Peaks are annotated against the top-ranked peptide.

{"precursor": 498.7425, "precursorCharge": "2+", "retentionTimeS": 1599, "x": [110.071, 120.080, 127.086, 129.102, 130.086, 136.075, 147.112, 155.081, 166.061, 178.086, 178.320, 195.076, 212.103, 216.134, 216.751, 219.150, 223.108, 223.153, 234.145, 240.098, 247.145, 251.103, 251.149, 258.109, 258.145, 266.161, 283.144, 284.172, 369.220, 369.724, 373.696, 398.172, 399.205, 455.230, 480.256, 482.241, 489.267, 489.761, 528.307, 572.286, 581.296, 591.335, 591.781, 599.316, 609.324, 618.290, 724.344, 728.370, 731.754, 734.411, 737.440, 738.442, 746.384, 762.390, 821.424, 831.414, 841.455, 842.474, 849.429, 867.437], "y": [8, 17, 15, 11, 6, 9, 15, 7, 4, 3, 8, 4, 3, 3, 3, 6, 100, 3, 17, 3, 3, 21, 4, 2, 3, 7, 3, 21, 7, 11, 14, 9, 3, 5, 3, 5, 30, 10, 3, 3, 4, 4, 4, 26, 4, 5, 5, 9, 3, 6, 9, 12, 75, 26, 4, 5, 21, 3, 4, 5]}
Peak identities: y1 +K = 147.11; y2 +H = 284.17; y5 +VTD = 599.32; y6 +F = 746.38; y6^2 = 373.70; y7^2 +Y = 455.23; b2 +SY = 251.10; b3 +F = 398.17; y1-H2O = 129.10; y1-NH3 = 130.09; y2-H2O = 266.16; y4-H2O = 482.24; y6-H2O = 728.37; a2 = 223.11; int. FV-CO = 219.15; int. FV = 247.15; imm(H) = 110.07; imm(F) = 120.08; imm(Y) = 136.08
Top hit: SYFVTDHK, probability 0.99
Calculated monoisotopic mass: 995.4712 Da
Error: -0.8 ppm
Matched intensity: 57%
Bonds covered: 5 of 7
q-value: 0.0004
Neutral mass: 995.470 Da
Specificity: one end was not made by the enzyme
Stretches of unproven order: V4-D6

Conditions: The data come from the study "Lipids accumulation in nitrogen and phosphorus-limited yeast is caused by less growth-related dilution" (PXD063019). Species in the dataset: Yarrowia lipolytica and Rhodotorula toruloides. The sample: strain: IFO0880; material: cells; method: label-free data-dependent acquisition, Orbitrap Fusion Lumos. Digestion: trypsin. For these spectra the fragmentation method was HCD.